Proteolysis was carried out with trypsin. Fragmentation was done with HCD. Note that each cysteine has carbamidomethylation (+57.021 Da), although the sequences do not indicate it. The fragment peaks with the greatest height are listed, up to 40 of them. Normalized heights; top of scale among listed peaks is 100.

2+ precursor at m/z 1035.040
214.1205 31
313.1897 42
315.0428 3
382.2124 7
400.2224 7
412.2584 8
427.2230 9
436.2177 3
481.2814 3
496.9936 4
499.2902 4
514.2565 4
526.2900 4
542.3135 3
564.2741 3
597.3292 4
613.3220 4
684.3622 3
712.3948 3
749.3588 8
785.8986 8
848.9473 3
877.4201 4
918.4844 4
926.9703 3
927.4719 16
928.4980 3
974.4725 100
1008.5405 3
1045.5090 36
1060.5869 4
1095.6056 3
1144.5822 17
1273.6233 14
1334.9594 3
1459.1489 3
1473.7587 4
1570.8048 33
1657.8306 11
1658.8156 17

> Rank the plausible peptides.
VNVVSPSLEVAPGAGQGASSSR
How sure: 99%

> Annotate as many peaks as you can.
y11 (974.4725), b3 (313.1897), y12 (1045.5090), y17 (1570.8048), b2 (214.1205), y13 (1144.5822), y14 (1273.6233), y18 (1657.8306), int. PSLE (427.2230), b4 (412.2584), y17++ (785.8986), y8 (749.3588), int. NVVS (400.2224), y10 (877.4201), b5 (499.2902), y12-H2O++ (514.2565), int. PSLEVA (597.3292), int. PSLEV (526.2900), y4 (436.2177), b5-H2O (481.2814), y6 (564.2741), b11 (1095.6056)